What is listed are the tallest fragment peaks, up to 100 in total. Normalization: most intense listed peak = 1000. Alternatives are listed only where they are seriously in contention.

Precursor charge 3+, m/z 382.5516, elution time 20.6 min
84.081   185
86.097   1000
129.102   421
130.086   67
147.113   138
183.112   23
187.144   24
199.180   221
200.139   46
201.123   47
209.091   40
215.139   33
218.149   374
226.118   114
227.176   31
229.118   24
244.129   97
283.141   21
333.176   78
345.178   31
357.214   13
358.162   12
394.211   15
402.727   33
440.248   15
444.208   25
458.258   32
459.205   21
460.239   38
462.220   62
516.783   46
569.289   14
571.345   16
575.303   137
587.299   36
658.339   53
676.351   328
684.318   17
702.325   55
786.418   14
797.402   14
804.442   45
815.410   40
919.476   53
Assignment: LLDKTLEDAK
Conf.: 0.99
PTMs: none; Formula: C50H88N12O18; Calculated monoisotopic mass: 1144.6340 Da; Error: -0.9 ppm; Share of listed intensity explained: 90%; Bond coverage: 9 of 9; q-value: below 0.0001; From protein: MTHFR SAM-binding regulatory domain-containing protein (SMACR_06582, A0A8S8ZTK8); Protein positions: 182-191; Protein's organism: Sordaria macrospora; Order not shown by the fragments: none
Peak identities:
86.097: immonium L/I
129.102: y1-H2O
218.149: y2
676.351: y6
199.180: a2
84.081: immonium K-NH3
147.113: y1
575.303: y5
244.129: int DK
333.176: y3
130.086: y1-NH3
462.220: y4
658.339: y6-H2O
919.476: y8
201.123: y2-NH3
516.783: y9++
200.139: y2-H2O
804.442: y7
460.239: y8++
215.139: int TL
402.727: y7++
458.258: int LDKT
345.178: int DKT
227.176: b2
444.208: y4-H2O
187.144: int TL-CO
229.118: int LD
459.205: int TLED
571.345: b5
394.211: y7-NH3++
357.214: int LDK
358.162: int LED

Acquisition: Sampled organism(s): Sordaria macrospora. Experimental condition: strain: R19027 (wild type); genotype: wild type; genome: PRJNA391581; material: mycelium; time: 7 days; medium: BMM liquid medium; method: trypsin digestion, pH 8. For digestion, trypsin was used.